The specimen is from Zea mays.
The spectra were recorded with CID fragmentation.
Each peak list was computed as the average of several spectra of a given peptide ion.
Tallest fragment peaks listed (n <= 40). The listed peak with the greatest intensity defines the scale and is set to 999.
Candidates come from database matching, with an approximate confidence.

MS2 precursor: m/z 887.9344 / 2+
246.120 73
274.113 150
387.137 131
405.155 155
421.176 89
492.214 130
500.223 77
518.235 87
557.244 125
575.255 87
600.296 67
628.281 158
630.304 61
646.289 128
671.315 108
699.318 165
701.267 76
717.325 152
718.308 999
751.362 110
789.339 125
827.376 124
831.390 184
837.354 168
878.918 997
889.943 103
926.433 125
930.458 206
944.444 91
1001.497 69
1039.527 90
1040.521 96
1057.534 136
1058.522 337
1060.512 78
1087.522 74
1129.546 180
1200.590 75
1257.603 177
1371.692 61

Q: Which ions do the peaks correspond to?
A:
421.176 → y3 +C[Carbamidomethyl]NK
492.214 → y4 +A
718.308 → y6 +PE
831.390 → y7 +I
930.458 → y8 +V
1001.497 → y9 +A
1058.522 → y10 +G
1129.546 → y11 +A
1200.590 → y12 +A
1257.603 → y13 +G
751.362 → y15(2+) +ML
274.113 → b2 +W[Oxidation]A
405.155 → b3 +M
518.235 → b4 +L
575.255 → b5 +G
646.289 → b6 +A
717.325 → b7 +A
944.444 → b10 +GAV
1057.534 → b11 +I
701.267 → y6-17
1040.521 → y10-18
387.137 → b3-18
500.223 → b4-18
557.244 → b5-18
628.281 → b6-18
699.318 → b7-18
827.376 → b9-18
926.433 → b10-18
1039.527 → b11-18
246.120 → a2
878.918 → precursor-18(2+)

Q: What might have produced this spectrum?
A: W[Oxidation]AMLGAAGAVIPEAC[Carbamidomethyl]NK
Certainty: 85%
Also possible: WAM[Oxidation]LGAAGAVIPEAC[Carbamidomethyl]NK (10%)
The fragments leave the site open.